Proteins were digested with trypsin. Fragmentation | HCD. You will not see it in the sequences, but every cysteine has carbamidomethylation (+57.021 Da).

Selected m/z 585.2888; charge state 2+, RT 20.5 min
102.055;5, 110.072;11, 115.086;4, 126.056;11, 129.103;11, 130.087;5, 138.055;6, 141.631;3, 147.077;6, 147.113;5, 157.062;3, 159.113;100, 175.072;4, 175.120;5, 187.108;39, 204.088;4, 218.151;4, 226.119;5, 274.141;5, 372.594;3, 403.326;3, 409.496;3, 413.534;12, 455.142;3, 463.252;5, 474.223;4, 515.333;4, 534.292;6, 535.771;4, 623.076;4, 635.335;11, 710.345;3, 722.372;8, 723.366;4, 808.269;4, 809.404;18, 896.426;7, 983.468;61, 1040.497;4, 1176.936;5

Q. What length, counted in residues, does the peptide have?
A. Peptide length = 13 residues.

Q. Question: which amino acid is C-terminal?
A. Residue: lysine (K).

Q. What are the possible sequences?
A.
1) SVSSSSTASASAK [almost certain, 99%]

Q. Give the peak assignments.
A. [(147.113, "y1"), (218.151, "y2"), (463.252, "y5"), (534.292, "y6"), (635.335, "y7"), (722.372, "y8"), (809.404, "y9"), (983.468, "y11"), (187.108, "b2"), (274.141, "b3"), (129.103, "y1-H2O"), (130.087, "y1-NH3"), (159.113, "a2"), (147.077, "internal-SS-CO"), (157.062, "internal-SS-H2O"), (175.072, "internal-SS")]

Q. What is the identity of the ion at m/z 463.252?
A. m/z 463.252 corresponds to y5, i.e. the last 5 residues (SASAK), charge 1+.